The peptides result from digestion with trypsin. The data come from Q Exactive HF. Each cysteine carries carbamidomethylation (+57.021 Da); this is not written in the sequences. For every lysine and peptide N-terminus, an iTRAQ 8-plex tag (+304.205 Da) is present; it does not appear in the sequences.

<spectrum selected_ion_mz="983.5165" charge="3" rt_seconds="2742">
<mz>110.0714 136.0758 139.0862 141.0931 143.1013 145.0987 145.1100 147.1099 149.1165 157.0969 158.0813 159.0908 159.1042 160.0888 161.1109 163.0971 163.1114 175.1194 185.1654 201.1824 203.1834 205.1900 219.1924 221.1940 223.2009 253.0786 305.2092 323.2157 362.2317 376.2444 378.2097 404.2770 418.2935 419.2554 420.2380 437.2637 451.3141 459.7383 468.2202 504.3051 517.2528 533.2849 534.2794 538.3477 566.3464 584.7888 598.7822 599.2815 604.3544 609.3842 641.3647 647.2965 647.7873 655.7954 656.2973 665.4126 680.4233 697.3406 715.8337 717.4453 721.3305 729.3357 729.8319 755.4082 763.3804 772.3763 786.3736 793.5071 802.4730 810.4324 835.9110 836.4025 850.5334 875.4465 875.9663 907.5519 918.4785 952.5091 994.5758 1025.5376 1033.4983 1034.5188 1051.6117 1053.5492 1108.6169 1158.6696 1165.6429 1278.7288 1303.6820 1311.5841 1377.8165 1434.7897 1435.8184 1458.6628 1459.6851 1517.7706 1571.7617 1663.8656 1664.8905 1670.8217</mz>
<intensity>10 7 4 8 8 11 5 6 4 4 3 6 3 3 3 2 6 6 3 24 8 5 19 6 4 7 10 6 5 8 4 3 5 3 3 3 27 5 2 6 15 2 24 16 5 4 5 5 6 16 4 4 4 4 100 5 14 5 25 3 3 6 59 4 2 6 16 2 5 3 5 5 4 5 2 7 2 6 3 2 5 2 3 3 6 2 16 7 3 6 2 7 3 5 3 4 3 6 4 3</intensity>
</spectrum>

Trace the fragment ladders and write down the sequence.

The precursor is at m/z 983.5165, its charge is 3+, and its neutral mass is 2947.528 Da.

With water plus a proton (19.018) as the starting point, the y ladder from the C-terminus reads:
y1 451.3141: +432.2963 = K(+304.21)
y2 538.3477: +87.0336 = S
y3 609.3842: +71.0365 = A
y4 680.4233: +71.0391 = A
y5 793.5071: +113.0838 = L/I
y6 850.5334: +57.0263 = G
y7 907.5519: +57.0185 = G
y8 994.5758: +87.0239 = S
y9 1051.6117: +57.0359 = G
y10 1108.6169: +57.0052 = G
y11 1165.6429: +57.0260 = G
y12 1278.7288: +113.0859 = L/I
y13 1377.8165: +99.0877 = V
From the final y ion to the whole peptide (MH+): 1570.72 = a gap (residues unknown)

b fragments, read from the N-terminus, starting with one proton (1.007):
b1 376.2444: +375.2371 = A with the terminal +304.21
b2 504.3051: +128.0607 = Q
b3 641.3647: +137.0596 = H
b4 755.4082: +114.0435 = N
b5 918.4785: +163.0703 = Y
b6 1033.4983: +115.0198 = D
b8 1311.5841: +278.0858 = a mass that would fit D + Y, or M + M(+15.99)
b9 1458.6628: +147.0787 = F
b10 1571.7617: +113.0989 = L/I
b11 1670.8217: +99.0600 = V

That gives AQHNYD{278.0858}FLVLGGGSGGLAASK; these steps do not settle the rest. Each L may be isoleucine.

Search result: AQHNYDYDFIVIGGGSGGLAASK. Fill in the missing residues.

YD accounts for the 278.0858 gap (calc. 278.090).
Calculated mass 2947.529 Da; observed 2947.528 Da.

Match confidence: 99%
Assignments: imm(H) 110.0714 | imm(Y) 136.0758 | b1 376.2444 | b4^2 378.2097 | y1 451.3141 | b5^2 459.7383 | b2 504.3051 | b6^2 517.2528 | y2 538.3477 | b7^2 598.7822 | b7^2 iso1 599.2815 | y3 609.3842 | b3 641.3647 | b8-18^2 647.2965 | b8-17^2 647.7873 | b8^2 656.2973 | y4 680.4233 | b9-17^2 721.3305 | b9^2 729.8319 | b4 755.4082 | b10^2 786.3736 | y5 793.5071 | b11^2 835.9110 | y6 850.5334 | y7 907.5519 | b5 918.4785 | y8 994.5758 | b6 1033.4983 | y9 1051.6117 | y10 1108.6169 | y11 1165.6429 | y12 1278.7288 | b8 1311.5841 | y13 1377.8165 | b9 1458.6628 | b10 1571.7617 | b11 1670.8217